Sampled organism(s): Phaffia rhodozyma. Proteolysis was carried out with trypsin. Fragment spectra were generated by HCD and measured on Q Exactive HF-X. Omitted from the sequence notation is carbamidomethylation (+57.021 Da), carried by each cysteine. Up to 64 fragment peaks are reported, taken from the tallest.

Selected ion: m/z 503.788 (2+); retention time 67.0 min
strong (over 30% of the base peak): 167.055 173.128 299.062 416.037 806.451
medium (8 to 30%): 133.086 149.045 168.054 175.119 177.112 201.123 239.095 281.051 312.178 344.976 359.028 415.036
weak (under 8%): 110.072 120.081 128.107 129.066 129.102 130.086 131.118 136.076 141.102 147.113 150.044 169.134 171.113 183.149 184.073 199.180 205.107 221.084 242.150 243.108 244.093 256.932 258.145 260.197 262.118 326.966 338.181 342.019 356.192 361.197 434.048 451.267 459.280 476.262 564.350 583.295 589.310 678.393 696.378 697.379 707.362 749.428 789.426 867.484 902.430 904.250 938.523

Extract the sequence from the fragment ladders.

The precursor at m/z 503.788, charge 2+, has a neutral mass of 1005.561 Da.

Starting from water plus a proton (19.018), the y series reads from the C-terminus:
y1 175.119: +156.101 = R
y2 338.181: +163.062 = Y
y3 451.267: +113.086 = L/I
y4 564.350: +113.083 = L/I
y5 678.393: +114.043 = N
y6 749.428: +71.035 = A
y7 806.451: +57.023 = G
Last y ion to whole peptide (MH+): 200.12 = a mass that would fit L/I + S, or T + V

From a start of one proton (1.007), the b ions read from the N-terminal end:
b2 201.123: +200.116 = a mass that would fit L/I + S, or T + V
b3 258.145: +57.022 = G

That gives [gap 200.116]GANLLYR; these steps do not settle the rest. L = Leu or Ile.

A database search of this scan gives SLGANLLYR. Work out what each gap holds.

200.116 = SL (calculated 200.116)
Its calculated mass is 1005.561 Da, and the precursor gives 1005.561.

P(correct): 99%
Peak annotations:
136.08  Y immonium
173.13  a2
175.12  y1
201.12  b2
242.15  LGA internal
243.11  GAN internal
258.15  b3
338.18  y2
356.19  LGAN internal
451.27  y3
564.35  y4
678.39  y5
749.43  y6
789.43  y7-NH3
806.45  y7